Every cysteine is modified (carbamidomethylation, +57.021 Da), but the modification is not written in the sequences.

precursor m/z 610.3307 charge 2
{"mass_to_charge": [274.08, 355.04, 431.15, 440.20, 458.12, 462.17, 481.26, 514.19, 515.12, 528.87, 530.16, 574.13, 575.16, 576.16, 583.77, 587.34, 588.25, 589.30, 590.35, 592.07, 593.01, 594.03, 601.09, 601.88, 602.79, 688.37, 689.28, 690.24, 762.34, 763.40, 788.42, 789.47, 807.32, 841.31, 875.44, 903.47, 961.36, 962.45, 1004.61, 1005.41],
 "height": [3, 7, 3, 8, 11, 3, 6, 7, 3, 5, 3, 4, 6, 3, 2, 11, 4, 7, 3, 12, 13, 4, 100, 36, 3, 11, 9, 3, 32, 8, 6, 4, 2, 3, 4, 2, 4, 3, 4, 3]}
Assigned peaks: 601.09 parent-H2O 2+, 688.37 y6, 514.19 b5-H2O, 1004.61 y9, 462.17 y4, 431.15 b4, 903.47 y8
Candidates, best first:
* TNTNTLIESVK: 99%
Formula: C51H90N14O20
Precursor mass error: +1.0 ppm
Residues whose order the peaks leave open: T1-N2, E8-K11

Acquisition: Digestion was done with trypsin. Ions fragmented via CID. Fragments were measured at unit resolution, so match them within 0.5 m/z.